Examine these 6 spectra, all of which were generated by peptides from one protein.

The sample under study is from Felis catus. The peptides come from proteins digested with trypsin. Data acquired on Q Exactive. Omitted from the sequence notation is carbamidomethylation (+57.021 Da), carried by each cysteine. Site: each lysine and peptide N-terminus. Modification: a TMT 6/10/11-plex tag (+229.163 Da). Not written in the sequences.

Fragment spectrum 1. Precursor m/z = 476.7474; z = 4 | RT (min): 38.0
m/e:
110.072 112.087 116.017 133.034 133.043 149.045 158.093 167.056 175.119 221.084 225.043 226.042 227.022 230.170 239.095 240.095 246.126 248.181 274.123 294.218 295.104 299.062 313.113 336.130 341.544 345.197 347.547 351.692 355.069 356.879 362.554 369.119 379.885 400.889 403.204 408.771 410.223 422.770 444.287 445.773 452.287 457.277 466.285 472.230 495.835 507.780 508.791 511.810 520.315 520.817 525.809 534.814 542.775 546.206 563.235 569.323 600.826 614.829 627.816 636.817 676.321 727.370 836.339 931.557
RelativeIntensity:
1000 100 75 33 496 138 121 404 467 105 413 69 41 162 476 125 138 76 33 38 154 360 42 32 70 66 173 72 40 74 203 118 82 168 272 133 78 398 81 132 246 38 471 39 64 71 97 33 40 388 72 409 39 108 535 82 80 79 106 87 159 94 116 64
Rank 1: KQESHCICGNGR, 99%
Peak annotations: 110.072 is immonium H; 112.087 is immonium R-17; 133.043 is immonium C(cam); 158.093 is y1-17; 175.119 is y1; 230.170 is tag ion; 246.126 is internal CI-28; 274.123 is internal CI; 294.218 is b1^2+; 356.879 is b5^3+; 403.204 is y4; 410.223 is b6^3+; 422.770 is b3^2+; 457.277 is b4-18^2+; 466.285 is b4^2+; 525.809 is b5-18^2+; 534.814 is b5^2+; 546.206 is y5-17; 563.235 is y5; 614.829 is b6^2+; 676.321 is y6; 931.557 is b4

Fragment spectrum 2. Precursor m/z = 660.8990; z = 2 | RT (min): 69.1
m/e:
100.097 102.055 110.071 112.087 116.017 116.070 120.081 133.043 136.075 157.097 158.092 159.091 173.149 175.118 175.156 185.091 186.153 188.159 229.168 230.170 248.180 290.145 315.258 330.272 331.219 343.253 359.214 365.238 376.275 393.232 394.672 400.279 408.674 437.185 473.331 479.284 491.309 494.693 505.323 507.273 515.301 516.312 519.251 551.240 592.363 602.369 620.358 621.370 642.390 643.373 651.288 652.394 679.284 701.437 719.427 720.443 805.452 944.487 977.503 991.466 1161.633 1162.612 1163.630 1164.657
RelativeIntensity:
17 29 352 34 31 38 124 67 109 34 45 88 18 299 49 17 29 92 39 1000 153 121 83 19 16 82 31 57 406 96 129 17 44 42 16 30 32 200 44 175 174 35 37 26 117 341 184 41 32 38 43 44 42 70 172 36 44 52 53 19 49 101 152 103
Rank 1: YNIVPEK, 98%
Peak annotations: 102.055 is immonium E; 136.075 is immonium Y; 230.170 is tag ion; 365.238 is a1; 376.275 is y1; 393.232 is b1; 479.284 is a2; 507.273 is b2; 592.363 is a3; 602.369 is y3; 620.358 is b3; 701.437 is y4; 719.427 is b4

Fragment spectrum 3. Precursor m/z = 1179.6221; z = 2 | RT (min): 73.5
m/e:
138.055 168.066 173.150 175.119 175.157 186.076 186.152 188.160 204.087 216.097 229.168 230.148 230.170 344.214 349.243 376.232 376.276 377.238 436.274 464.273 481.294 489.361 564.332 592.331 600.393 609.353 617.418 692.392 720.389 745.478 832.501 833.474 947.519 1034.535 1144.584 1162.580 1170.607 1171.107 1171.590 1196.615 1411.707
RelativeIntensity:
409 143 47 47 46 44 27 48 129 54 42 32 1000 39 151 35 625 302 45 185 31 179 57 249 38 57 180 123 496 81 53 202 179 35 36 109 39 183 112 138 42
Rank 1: FSQQLNSQGCFSQQIK, 99%
Peak annotations: 216.097 is internal SQ; 230.170 is tag ion; 349.243 is a1; 376.276 is y1; 377.238 is b1; 436.274 is a2; 464.273 is b2; 489.361 is y2; 564.332 is a3; 592.331 is b3; 600.393 is y3-17; 617.418 is y3; 692.392 is a4; 720.389 is b4; 745.478 is y4; 832.501 is y5; 833.474 is b5; 947.519 is b6; 1034.535 is b7; 1144.584 is b8-18; 1170.607 is precursor-18^2+; 1171.107 is precursor-17^2+; 1196.615 is y8; 1411.707 is y10

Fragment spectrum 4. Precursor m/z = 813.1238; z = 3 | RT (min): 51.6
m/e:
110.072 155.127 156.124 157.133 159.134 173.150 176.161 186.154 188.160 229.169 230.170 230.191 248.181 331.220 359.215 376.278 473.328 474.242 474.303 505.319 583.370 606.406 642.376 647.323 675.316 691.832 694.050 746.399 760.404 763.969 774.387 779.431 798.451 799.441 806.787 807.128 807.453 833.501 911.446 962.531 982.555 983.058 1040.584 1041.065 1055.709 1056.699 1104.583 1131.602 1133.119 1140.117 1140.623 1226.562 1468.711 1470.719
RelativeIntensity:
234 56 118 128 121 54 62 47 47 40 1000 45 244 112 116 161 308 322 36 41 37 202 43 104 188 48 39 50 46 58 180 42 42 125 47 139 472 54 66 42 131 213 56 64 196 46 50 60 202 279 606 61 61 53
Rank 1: EDNSVHWERPQKPK, 99%
Peak annotations: 110.072 is immonium H; 230.170 is tag ion; 331.220 is a1; 359.215 is b1; 376.278 is y1; 473.328 is y2; 474.242 is b2; 606.406 is y6^2+; 647.323 is a4; 675.316 is b4; 691.832 is b9^2+; 763.969 is y8^2+; 774.387 is b5; 807.128 is precursor-18^3+; 807.453 is precursor-17^3+; 911.446 is b6; 982.555 is y12^2+; 983.058 is y12^2+ isotope; 1055.709 is y5; 1226.562 is b8

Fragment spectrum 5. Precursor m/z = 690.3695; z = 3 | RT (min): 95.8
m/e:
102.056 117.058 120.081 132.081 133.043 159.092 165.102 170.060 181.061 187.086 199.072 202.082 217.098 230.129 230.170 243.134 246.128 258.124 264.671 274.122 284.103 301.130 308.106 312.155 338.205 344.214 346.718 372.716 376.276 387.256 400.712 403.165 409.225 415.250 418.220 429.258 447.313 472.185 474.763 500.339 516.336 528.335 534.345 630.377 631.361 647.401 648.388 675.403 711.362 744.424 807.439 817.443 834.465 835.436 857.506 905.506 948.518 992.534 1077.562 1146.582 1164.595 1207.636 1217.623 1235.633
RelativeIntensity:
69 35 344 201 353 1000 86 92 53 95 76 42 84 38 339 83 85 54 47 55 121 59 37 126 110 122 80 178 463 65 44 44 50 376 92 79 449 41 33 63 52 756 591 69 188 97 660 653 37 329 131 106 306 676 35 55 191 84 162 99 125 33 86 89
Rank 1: NALFCLESAWNSAK, 99%
Peak annotations: 102.056 is immonium E; 120.081 is immonium F; 133.043 is immonium C(cam); 159.092 is immonium W; 202.082 is internal NS; 230.129 is internal AW-28; 230.170 is tag ion; 243.134 is internal LE; 246.128 is internal CL-28; 258.124 is internal AW; 274.122 is internal CL; 301.130 is internal WN; 308.106 is internal FC; 344.214 is b1; 376.276 is y1; 387.256 is a2; 403.165 is internal CLE; 409.225 is y5-17^2+; 415.250 is b2; 447.313 is y2; 500.339 is a3; 516.336 is y3-18; 528.335 is b3; 534.345 is y3; 630.377 is y4-18; 631.361 is y4-17; 648.388 is y4; 675.403 is b4; 807.439 is a5; 817.443 is y5-17; 834.465 is y5; 835.436 is b5; 905.506 is y6; 948.518 is b6; 992.534 is y7; 1077.562 is b7; 1146.582 is b8-18; 1164.595 is b8; 1207.636 is a9; 1217.623 is b9-18; 1235.633 is b9

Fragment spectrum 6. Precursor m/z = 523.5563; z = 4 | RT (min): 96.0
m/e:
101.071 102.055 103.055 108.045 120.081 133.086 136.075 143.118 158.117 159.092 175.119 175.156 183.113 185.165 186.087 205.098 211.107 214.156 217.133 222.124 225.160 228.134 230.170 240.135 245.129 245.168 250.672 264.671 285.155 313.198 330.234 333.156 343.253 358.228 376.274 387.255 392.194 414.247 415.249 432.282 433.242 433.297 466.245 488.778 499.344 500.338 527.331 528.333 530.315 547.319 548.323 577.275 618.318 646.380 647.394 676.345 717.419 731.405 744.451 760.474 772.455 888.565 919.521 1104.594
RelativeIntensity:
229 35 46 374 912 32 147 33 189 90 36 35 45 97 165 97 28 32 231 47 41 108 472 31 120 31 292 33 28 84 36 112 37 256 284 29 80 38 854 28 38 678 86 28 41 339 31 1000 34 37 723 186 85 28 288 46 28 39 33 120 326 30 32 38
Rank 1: QGIPFFGQVQLVDGK, 99%
Peak annotations: 101.071 is immonium Q; 120.081 is immonium F; 186.087 is internal GQ; 205.098 is internal FG; 217.133 is internal PF-28; 228.134 is internal QV; 230.170 is tag ion; 245.129 is internal PF; 285.155 is internal GQV; 330.234 is a1; 333.156 is internal FGQ; 358.228 is b1; 376.274 is y1; 387.255 is a2; 392.194 is internal PFF; 415.249 is b2; 433.297 is y2; 500.338 is a3; 528.333 is b3; 530.315 is y3-18; 548.323 is y3; 577.275 is internal PFFGQ; 647.394 is y4; 676.345 is internal PFFGQV; 760.474 is y5; 772.455 is b5; 919.521 is b6; 1104.594 is b8

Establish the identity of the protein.
Alpha-2-macroglobulin (A2M, A0ABI7YCN6).

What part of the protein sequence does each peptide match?
FSQQLNSQGCFSQQIK (279-294), QGIPFFGQVQLVDGK (350-364), KQESHCICGNGR (832-843), NALFCLESAWNSAK (1113-1126), EDNSVHWERPQKPK (1167-1180), YNIVPEK (1320-1326).

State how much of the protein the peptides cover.
They cover 5% of the protein, 78 of its 1464 residues.